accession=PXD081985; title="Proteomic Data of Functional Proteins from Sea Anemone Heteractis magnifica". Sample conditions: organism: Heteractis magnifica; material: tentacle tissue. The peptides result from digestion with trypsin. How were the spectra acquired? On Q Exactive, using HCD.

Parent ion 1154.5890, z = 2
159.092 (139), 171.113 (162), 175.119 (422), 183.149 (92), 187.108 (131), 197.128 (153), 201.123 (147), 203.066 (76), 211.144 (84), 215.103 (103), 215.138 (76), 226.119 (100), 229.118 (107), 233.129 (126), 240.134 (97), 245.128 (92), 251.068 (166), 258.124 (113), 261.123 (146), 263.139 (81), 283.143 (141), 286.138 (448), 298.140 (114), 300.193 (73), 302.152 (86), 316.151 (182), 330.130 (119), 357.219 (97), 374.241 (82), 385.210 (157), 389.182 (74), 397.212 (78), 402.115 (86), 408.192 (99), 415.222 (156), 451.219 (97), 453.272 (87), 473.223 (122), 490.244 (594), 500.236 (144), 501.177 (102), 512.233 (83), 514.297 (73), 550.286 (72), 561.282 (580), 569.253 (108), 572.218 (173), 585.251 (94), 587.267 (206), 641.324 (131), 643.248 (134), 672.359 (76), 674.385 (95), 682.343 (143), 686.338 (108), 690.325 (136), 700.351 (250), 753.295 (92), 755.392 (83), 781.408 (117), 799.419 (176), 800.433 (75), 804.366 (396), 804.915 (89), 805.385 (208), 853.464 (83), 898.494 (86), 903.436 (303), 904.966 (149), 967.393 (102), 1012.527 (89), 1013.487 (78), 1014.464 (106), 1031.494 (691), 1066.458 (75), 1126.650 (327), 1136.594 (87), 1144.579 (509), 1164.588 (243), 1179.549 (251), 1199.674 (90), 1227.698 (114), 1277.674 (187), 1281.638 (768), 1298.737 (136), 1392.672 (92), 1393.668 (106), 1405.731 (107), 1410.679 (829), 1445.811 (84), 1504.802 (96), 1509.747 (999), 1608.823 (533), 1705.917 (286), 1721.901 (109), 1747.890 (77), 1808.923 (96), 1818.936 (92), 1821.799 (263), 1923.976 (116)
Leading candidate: GLDVDSLVVEHIQVNEAPSMR [firm, 99%]
Modifications: none; Molecular formula: C98H162N28O34S; Calculated mass: 2307.1529 Da; Mass error: +4.6 ppm; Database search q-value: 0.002; Neutral mass: 2307.163 Da
Fragment annotation: 171.113 b2, 175.119 y1, 187.108 DV-28 internal, 201.123 SL internal, 203.066 DS internal, 215.103 DV internal, 229.118 LD internal, 286.138 b3, 298.140 EAP internal, 300.193 SLV internal, 316.151 DSL internal, 330.130 DVD internal, 385.210 b4, 415.222 VDSL internal, 473.223 y4-17, 490.244 y4, 500.236 b5, 561.282 y5, 569.253 b6-18, 587.267 b6, 641.324 y11^2+, 672.359 a7, 682.343 b7-18, 690.325 y6, 700.351 b7, 781.408 b8-18, 799.419 b8, 804.366 y7, 804.915 y14^2+, 898.494 b9, 903.436 y8, 904.966 y16^2+, 1013.487 y9-18, 1014.464 y9-17, 1031.494 y9, 1136.594 a11, 1144.579 y10, 1164.588 b11, 1277.674 b12, 1281.638 y11, 1392.672 y12-18, 1393.668 y12-18 isotope, 1405.731 b13, 1410.679 y12, 1504.802 b14, 1509.747 y13, 1608.823 y14, 1721.901 y15, 1747.890 b16, 1808.923 y16, 1818.936 b17, 1923.976 y17